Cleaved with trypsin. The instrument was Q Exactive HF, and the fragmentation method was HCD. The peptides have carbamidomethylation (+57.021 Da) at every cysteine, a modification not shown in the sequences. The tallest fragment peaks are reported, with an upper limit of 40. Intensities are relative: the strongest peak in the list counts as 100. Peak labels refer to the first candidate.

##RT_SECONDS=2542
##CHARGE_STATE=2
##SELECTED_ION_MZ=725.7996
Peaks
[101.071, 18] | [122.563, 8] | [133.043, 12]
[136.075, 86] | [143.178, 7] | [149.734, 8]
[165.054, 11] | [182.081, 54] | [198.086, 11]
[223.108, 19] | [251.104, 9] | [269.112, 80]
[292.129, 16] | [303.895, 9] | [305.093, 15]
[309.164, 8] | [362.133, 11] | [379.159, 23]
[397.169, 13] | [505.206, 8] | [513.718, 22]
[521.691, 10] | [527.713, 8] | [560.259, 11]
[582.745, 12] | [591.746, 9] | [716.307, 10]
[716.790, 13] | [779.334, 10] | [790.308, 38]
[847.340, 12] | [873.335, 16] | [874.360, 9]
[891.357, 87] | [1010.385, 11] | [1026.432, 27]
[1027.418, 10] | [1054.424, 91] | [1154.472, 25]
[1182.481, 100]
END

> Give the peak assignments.
182.081 y1
269.112 y2
397.169 y3
305.093 b3
560.259 b5
790.308 b7
891.357 b8
1054.424 b9
527.713 b9^2
1182.481 b10
591.746 b10^2
251.104 y2-18
379.159 y3-18
873.335 b8-18
582.745 b10-18^2
1026.432 a9
716.790 precursor-18^2
292.129 internal-YQ
101.071 Imm-Q
133.043 Imm-C(cam)
136.075 Imm-Y

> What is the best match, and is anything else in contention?
SGCVRDDTYQSY [confident]

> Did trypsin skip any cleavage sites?
Yes, 1: after R5.